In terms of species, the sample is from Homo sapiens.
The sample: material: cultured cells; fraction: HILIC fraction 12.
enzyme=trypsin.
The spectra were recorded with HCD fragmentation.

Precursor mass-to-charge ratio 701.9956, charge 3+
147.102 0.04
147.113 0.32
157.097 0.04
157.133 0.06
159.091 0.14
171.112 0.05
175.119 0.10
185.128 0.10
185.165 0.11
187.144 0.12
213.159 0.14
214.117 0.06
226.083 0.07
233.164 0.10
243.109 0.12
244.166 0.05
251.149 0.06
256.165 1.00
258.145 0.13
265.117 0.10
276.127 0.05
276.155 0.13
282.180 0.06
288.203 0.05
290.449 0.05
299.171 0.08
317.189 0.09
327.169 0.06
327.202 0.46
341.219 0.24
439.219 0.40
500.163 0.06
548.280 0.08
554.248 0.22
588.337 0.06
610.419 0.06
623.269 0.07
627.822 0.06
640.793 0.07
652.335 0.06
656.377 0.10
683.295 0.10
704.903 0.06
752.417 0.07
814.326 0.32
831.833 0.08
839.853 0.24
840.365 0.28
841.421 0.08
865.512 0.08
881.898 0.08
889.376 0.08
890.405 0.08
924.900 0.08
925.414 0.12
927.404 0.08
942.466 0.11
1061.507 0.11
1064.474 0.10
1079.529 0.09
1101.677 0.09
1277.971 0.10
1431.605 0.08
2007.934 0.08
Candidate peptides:
1. [Carbamyl]-VLAVNQENEHLMEDYEK: high
Modified residues: carbamylation on the N-terminus
Molecular formula: C89H138N24O33S
Error: +3.4 ppm
Species: Homo sapiens
Measured neutral mass: 2102.965 Da
Annotation: b2 = 256.165, b3 = 327.202, y3 = 439.219, y1 = 147.113, y6 = 814.326, y13^2 = 839.853, y4 = 554.248, y2-18 = 258.145, y2 = 276.155, int(NQ) = 243.109, y5 = 683.295, y8 = 1064.474, int(LA) = 185.128, y15^2 = 924.900, y7 = 927.404, y14^2 = 889.376, int(VN) = 214.117, int(LA-28) = 157.133, int(HL) = 251.149, int(AV) = 171.112